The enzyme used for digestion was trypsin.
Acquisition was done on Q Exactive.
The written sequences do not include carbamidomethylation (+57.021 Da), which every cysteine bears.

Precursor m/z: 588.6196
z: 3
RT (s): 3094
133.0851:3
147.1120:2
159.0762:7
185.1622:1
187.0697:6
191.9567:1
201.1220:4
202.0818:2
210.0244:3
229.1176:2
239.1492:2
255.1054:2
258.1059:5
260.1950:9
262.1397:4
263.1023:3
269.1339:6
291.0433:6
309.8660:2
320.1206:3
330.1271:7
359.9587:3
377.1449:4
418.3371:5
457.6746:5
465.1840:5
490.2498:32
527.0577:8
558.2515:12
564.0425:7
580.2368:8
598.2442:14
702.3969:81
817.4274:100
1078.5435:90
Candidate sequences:
1. DAASNVGAGGFDIVDDIK	0.99
Modifications: none
Chemical formula: C75H118N20O29
Mass error: -0.2 ppm
Stretches of unproven order: D1-A2, S4-V6, G7-A8, G9-F11, I13-V14
Peak assignments: 817.4274 = y7, 1078.5435 = y10, 702.3969 = y6, 490.2498 = y4, 598.2442 = b7-NH3, 558.2515 = b6, 260.1950 = y2, 330.1271 = internal VDD, 159.0762 = a2, 187.0697 = b2, 258.1059 = b3, 377.1449 = internal GGFD, 201.1220 = internal DI-CO, 263.1023 = internal FD, 320.1206 = internal GFD, 202.0818 = internal SN, 229.1176 = internal DI, 147.1120 = y1